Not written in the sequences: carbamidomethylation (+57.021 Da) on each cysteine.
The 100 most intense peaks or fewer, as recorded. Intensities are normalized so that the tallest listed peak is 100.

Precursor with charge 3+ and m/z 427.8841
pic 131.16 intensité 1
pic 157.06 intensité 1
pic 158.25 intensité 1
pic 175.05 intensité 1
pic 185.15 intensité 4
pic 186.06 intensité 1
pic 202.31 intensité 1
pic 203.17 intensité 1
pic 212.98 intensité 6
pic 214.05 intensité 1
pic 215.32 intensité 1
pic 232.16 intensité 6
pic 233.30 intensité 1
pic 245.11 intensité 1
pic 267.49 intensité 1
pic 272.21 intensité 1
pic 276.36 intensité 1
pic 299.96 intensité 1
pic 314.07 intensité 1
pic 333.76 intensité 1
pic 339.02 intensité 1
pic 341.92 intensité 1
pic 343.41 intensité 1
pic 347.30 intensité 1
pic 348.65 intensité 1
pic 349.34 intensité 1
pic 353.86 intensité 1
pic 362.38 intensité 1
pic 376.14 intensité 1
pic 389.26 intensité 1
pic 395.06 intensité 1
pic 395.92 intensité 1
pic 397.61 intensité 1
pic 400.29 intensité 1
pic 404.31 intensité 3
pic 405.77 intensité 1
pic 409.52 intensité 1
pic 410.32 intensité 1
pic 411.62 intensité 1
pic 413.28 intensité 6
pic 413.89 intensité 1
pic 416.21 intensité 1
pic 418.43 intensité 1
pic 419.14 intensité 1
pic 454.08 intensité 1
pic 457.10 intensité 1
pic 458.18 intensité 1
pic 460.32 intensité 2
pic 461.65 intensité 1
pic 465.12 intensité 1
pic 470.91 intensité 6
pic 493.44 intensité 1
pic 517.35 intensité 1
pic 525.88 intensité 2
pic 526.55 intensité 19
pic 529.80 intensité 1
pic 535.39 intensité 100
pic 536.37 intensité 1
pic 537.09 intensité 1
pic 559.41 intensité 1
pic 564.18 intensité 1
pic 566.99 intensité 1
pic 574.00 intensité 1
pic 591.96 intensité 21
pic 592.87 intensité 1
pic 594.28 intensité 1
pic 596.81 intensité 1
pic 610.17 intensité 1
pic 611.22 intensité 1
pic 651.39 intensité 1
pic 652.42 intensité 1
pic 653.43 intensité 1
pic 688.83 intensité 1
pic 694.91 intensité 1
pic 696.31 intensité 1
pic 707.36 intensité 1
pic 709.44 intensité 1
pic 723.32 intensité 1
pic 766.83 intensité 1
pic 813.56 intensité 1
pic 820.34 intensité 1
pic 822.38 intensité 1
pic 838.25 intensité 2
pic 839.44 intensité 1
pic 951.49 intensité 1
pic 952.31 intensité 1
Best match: VLEDEHVIDGR (99%)
Modifications: none
Molecular formula: C54H88N16O20
Theoretical neutral mass: 1280.6361 Da
Precursor mass error: -4.4 ppm
Share of listed intensity explained: 77%
Order taken from the database: E5-V7, I8-D9, G10-R11
Ion assignments:
535.39  y9^2
591.96  y10^2
212.98  b2
470.91  y8^2
413.28  y7^2
232.16  y2
185.15  a2
404.31  y7-H2O^2
460.32  y4

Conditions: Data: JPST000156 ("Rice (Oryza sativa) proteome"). The biological material was derived from Oryza sativa. Experimental condition: material: undifferentiated cultured cells; extract: tryptic digest; fraction: IEF fraction 1. Digestion was done with trypsin. Spectrometer: LTQ Orbitrap. Expect fragment mass errors of up to 0.5 m/z.